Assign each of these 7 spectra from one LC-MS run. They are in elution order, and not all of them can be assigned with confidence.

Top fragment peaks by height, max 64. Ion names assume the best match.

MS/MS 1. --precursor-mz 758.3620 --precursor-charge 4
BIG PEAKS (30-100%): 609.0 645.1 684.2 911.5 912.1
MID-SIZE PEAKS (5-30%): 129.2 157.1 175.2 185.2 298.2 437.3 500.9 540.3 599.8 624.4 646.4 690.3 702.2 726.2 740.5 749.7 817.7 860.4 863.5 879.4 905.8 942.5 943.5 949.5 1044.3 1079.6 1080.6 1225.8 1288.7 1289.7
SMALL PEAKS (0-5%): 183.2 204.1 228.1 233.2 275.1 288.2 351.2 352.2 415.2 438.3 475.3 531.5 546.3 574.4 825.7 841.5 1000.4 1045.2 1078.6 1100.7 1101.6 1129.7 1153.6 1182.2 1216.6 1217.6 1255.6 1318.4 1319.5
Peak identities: y1 +R = 175.2, y3 +YH = 475.3, y7 = 863.5, y19++ = 1044.3, y20++ +L = 1100.7, y21++ +Y = 1182.2, y22++ +S = 1225.8, y22+++ = 817.7, y24++ +GQ = 1318.4, y25+++ +P = 911.5, b2 +SP = 185.2, b3 +I = 298.2, y11-H2O = 1255.6, y22-H2O++ = 1216.6, b17++ or y24+++ = 879.4, y25-H2O+++ or y25-NH3+++ = 905.8
Match: SPIPGQSYLGTERPSSVSSVHSEGDYHR at M+1 - 60% / SPIPGQ(+0.98)SYLGTERPSSVSSVHSEGDYHR - 15% / something unlisted - 25%

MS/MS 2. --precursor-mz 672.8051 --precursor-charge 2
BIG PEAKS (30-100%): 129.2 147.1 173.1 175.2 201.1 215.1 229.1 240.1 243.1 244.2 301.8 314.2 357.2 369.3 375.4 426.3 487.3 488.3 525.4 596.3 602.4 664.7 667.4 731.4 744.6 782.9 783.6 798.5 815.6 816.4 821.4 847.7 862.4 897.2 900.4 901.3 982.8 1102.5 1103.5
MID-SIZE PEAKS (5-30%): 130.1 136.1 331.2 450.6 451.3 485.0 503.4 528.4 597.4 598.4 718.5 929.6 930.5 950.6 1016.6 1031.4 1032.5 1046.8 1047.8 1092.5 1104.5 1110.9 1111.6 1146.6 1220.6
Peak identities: y1 +R = 175.2, y2 +R = 331.2, y4 +GV = 487.3, y5 +D = 602.4, y5++ = 301.8, y6++ +F = 375.4, y7 +C(+47.98) = 900.4, y8 +M = 1031.4, y9 +A = 1102.5, b2 +LE = 243.1, b3 +A = 314.2, b5 +MC(+47.98) = 596.3, a2 = 215.1, y7 13C = 901.3, y8 13C = 1032.5
Match: LEAMC(+47.98)FDGVRR - 85% / something unlisted - 15%

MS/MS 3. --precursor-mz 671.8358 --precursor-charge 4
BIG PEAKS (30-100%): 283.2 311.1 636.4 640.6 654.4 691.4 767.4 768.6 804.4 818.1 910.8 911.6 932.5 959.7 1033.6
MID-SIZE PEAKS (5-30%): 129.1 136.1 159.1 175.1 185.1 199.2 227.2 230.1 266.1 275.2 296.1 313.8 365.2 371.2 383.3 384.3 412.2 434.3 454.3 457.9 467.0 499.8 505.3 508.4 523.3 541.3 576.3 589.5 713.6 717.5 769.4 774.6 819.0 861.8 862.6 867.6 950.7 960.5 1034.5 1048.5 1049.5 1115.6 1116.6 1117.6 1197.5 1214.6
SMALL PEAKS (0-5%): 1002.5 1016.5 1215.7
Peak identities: no ion series assigned
Match: none found

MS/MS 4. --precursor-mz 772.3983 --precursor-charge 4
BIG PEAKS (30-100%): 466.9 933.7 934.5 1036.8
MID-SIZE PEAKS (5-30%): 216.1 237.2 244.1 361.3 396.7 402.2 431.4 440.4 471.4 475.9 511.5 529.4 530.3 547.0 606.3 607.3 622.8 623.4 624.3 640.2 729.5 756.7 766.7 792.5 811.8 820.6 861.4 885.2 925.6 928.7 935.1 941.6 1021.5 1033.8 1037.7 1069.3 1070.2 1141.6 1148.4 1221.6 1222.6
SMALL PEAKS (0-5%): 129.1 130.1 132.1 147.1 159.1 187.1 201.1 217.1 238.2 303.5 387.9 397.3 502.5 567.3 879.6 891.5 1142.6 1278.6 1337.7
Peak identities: y1 +K = 147.1, y5 = 529.4, y7 +SI = 729.5, y9 +PD = 941.6, y9++ = 471.4, y17++ = 885.2, y18++ +P = 933.7, y18+++ = 622.8, y20++ +AE = 1033.8, y21++ +A = 1069.3, y23++ +SA = 1148.4, b2 +HV = 237.2, b6 = 567.3, b7 +G = 624.3, b8++ +P = 361.3, b9 +A = 792.5, b9++ = 396.7, b10 +S = 879.6, b10++ = 440.4, b11++ +A = 475.9, b12 +A = 1021.5, b13++ +A = 547.0, b14 +E = 1221.6, b21+++ = 640.2, y1-H2O = 129.1, y1-NH3 = 130.1, b7-H2O = 606.3, b10-H2O = 861.4, b10-H2O++ = 431.4, b11-H2O++ = 466.9, b12++ or y5-H2O = 511.5, y5 13C = 530.3, b14 13C = 1222.6
Match: HVTAASGPASAAAEPPSTGKEIDPDSIPTAIK - 99%

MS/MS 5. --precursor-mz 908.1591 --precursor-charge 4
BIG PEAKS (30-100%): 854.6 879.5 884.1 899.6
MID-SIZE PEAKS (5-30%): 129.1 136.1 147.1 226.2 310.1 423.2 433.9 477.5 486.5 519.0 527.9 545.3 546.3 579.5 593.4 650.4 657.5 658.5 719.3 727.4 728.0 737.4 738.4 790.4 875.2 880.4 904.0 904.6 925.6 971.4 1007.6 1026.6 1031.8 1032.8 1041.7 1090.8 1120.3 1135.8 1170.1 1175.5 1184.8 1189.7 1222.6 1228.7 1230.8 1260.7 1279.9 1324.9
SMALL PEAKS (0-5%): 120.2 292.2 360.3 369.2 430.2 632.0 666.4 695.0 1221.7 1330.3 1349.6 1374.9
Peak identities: y1 +K = 147.1, y2 +Y = 310.1, y3 +L = 423.2, y5 +NI = 650.4, y19++ = 1090.8, y21++ +ST = 1184.8, y23++ +CS = 1279.9, y24++ +T = 1330.3, b4 = 430.2, b5 +Y = 593.4, b7 +GS = 737.4, b7++ = 369.2, b9 +FS = 971.4, b9++ = 486.5, b11 +TC = 1175.5, b12++ +S = 632.0, b13 +S = 1349.6, b19++ = 1007.6, y2-H2O = 292.2, y9-H3PO4++ = 519.0, y11-H3PO4 = 1222.6, y21-H3PO4++ = 1135.8, y23-H3PO4++ = 1230.8, y24-H3PO4+++ = 854.6, y25-H3PO4++ = 1324.9, b7-H2O = 719.3, y19-H3PO4++ or y18++ = 1041.7, b21++ or y31+++ = 1120.3, parent-H3PO4++++ = 884.1, parent-H2O++++ = 904.0, imm(F) = 120.2, imm(Y) = 136.1, b7 13C = 738.4
Match: RDSAYGSFSTCSSTPDHTLPKADASS(+79.97)TENILYK - 45% / RDSAYGSFSTCSSTPDHTLPKADAS(+79.97)STENILYK - 40% / something unlisted - 15%

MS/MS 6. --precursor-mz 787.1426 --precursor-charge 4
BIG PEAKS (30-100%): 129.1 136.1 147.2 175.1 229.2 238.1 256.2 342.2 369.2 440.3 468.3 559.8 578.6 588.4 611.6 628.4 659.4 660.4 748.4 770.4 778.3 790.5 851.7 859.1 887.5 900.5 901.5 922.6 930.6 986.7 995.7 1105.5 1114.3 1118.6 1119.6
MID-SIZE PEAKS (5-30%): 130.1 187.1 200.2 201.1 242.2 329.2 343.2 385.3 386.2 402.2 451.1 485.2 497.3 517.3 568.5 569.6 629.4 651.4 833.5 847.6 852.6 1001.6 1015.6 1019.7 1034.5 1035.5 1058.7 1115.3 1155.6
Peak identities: y1 +K = 147.2, y4 +AAI = 402.2, y5 +D = 517.3, y6 +A = 588.4, y7 +A = 659.4, y10 +TLQ = 1001.6, y12 +PG = 1155.6, y25+++ = 887.5, b2 +QA = 200.2, b3 +E = 329.2, b5 +GV = 485.2, b18++ = 995.7, y1-H2O = 129.1, y2-H2O = 242.2, y4-NH3 = 385.3, y9 or b9 = 900.5, b19-NH3++ or b19-H2O++ = 1035.5, y11 or y20++ = 1058.7, imm(Y) = 136.1, y7 13C = 660.4
Match: QAEGVLSSQEYVLSHTEMPGTLQAADAAIK at M+1 - 80% / QAEGVLSSQ(+0.98)EYVLSHTEMPGTLQAADAAIK - 10% / something unlisted - 10%

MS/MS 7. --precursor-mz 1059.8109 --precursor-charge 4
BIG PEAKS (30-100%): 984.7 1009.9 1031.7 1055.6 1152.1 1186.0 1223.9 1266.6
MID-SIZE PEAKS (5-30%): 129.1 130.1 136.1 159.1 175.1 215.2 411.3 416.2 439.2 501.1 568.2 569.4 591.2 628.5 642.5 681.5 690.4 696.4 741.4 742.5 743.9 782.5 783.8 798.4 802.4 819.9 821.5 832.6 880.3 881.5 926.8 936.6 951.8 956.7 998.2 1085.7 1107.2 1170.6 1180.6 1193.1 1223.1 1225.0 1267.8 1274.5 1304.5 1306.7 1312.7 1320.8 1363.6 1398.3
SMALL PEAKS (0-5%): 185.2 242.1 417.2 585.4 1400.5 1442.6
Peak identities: no ion series assigned
Match: unassigned

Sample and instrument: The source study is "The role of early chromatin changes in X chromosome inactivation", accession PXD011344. Species: Mus musculus. Recorded for this sample: strain: TX1072 female embryonic stem cell line or derived clone; material: embryonic stem cell nuclear extract; extract: anti-FLAG immunoprecipitation, on-bead digest. Proteolytic enzyme: trypsin. Fragmentation was carried out by HCD, with Orbitrap Fusion as the instrument. Fragment m/z values are accurate only to about 0.5.